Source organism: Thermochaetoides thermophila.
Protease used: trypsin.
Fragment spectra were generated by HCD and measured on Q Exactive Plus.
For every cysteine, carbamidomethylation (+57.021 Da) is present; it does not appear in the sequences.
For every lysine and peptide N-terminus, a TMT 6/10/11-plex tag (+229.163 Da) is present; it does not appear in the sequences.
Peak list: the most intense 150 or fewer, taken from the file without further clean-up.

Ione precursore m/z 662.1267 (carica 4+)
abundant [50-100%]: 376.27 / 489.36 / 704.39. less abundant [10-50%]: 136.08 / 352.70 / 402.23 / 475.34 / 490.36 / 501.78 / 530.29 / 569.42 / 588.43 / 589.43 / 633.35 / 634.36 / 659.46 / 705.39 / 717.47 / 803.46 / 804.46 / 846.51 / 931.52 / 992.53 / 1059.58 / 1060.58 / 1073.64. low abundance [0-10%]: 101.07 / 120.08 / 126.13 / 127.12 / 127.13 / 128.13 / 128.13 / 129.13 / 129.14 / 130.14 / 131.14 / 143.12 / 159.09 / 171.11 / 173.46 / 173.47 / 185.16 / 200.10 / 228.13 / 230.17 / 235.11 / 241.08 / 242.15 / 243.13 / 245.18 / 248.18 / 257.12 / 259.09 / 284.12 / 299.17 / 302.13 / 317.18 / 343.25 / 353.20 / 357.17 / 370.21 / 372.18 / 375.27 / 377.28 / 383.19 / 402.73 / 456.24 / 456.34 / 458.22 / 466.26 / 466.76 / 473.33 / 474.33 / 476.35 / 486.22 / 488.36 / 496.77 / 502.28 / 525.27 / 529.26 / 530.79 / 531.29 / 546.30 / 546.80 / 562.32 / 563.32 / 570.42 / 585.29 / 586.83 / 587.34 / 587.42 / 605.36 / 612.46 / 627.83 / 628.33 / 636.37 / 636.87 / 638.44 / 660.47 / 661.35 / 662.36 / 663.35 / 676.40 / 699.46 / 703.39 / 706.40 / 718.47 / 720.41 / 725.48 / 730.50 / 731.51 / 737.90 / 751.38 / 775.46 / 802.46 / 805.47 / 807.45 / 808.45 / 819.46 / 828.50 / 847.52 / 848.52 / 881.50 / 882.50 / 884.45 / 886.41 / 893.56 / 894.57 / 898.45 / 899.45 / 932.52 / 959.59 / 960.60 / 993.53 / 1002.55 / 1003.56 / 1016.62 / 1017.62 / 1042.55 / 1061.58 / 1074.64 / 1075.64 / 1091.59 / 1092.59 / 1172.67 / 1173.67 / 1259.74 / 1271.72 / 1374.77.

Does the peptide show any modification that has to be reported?
No reportable modification.

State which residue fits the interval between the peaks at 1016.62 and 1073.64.
gap=57.02; residue=glycine (G); residue mass=57.02

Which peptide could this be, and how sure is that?
FGGAAAVQAGIVDSVGGLEEVLK, high

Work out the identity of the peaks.
Imm-Q at 101.07; Imm-F at 120.08; reporter ion at 126.13; reporter ion at 127.12; reporter ion at 127.13; reporter ion at 128.13; reporter ion at 128.13; reporter ion at 129.13; reporter ion at 129.14; reporter ion at 130.14; reporter ion at 131.14; internal AV-28 at 143.12; internal AV at 171.11; internal QA at 200.10; internal VQ at 228.13; tag ion at 230.17; internal EE-18 at 241.08; internal AAV at 242.15; internal LE at 243.13; y_2^2+ at 245.18; internal QAG at 257.12; internal EE at 259.09; internal VDS-18 at 284.12; internal AVQ at 299.17; internal VDS at 302.13; internal GGLE at 357.17; internal AAVQ at 370.21; internal LEE at 372.18; y_1 at 376.27; y_1 isotope at 377.28; y_2 at 489.36; y_2 isotope at 490.36; b_4 at 562.32; b_4 isotope at 563.32; y_3 at 588.43; y_3 isotope at 589.43; a_5 at 605.36; b_5 at 633.35; b_5 isotope at 634.36; a_6 at 676.40; y_4-18 at 699.46; b_6 at 704.39; b_6 isotope at 705.39; b_6 2nd isotope at 706.40; y_4 at 717.47; y_4 isotope at 718.47; a_7 at 775.46; b_7 at 803.46; b_7 isotope at 804.46; b_7 2nd isotope at 805.47; y_5-18 at 828.50; y_5 at 846.51; y_5 isotope at 847.52; y_5 2nd isotope at 848.52; parent^3+ at 882.50; b_8 at 931.52; b_8 isotope at 932.52; y_6 at 959.59; y_6 isotope at 960.60; b_9 at 1002.55; b_9 isotope at 1003.56; y_7 at 1016.62; y_7 isotope at 1017.62; b_10-17 at 1042.55; b_10 at 1059.58; b_10 isotope at 1060.58; b_10 2nd isotope at 1061.58; y_8 at 1073.64; y_8 isotope at 1074.64; y_8 2nd isotope at 1075.64; b_11 at 1172.67; b_11 isotope at 1173.67; y_10 at 1259.74; b_12 at 1271.72; y_11 at 1374.77

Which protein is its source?
Enoyl-CoA hydratase-like protein (CTHT_0007130, G0RYL6, Chaetomium thermophilum), residues 185 to 207.